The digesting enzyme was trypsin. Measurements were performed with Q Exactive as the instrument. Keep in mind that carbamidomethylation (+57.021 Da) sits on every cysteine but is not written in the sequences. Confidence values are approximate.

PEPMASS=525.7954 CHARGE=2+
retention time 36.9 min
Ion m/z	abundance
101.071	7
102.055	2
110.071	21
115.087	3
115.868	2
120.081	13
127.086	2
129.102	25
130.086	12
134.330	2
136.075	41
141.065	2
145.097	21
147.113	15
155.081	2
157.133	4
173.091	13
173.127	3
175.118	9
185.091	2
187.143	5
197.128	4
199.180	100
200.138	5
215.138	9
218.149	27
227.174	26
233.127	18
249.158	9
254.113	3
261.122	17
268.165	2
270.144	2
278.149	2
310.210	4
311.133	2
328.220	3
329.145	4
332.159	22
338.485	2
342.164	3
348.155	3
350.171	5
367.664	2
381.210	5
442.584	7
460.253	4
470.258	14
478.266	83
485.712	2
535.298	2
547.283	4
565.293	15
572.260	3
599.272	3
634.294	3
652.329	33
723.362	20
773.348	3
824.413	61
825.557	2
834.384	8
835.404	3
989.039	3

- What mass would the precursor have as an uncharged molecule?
  First m/z − 1.00728, then × 2: 1049.576 Da.

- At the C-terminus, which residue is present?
  The residue is lysine (K).

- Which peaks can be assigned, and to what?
  y1-18 = 129.102 | y1-17 = 130.086 | immonium Y = 136.075 | int. TA-28 = 145.097 | y1 = 147.113 | int. TA-18 = 155.081 | int. TA = 173.091 | int. SP = 185.091 | int. LT-28 = 187.143 | int. LT-18 = 197.128 | a2 = 199.180 | y2-18 = 200.138 | int. LT = 215.138 | y2 = 218.149 | b2 = 227.174 | int. PY-28 = 233.127 | int. PY = 261.122 | b3-18 = 310.210 | b3 = 328.220 | int. PYA = 332.159 | int. SPY = 348.155 | y3 = 381.210 | y9-18^2+ = 460.253 | y4 = 478.266 | y5-18 = 547.283 | y5 = 565.293 | y6 = 652.329 | y7 = 723.362 | y8 = 824.413

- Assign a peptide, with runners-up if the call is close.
  LLTASSPYAK, 99%

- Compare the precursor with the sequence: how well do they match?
  Calculated m/z: 525.7951; error: +0.5 ppm.

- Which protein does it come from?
  Uncharacterized protein (HMPREF9195_00821, A0AA87TFB4, Treponema medium), residues 279 to 288.

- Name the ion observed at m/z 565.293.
  m/z 565.293: y5, the last 5 residues (SPYAK), charge 1+.

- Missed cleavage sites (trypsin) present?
  There are none.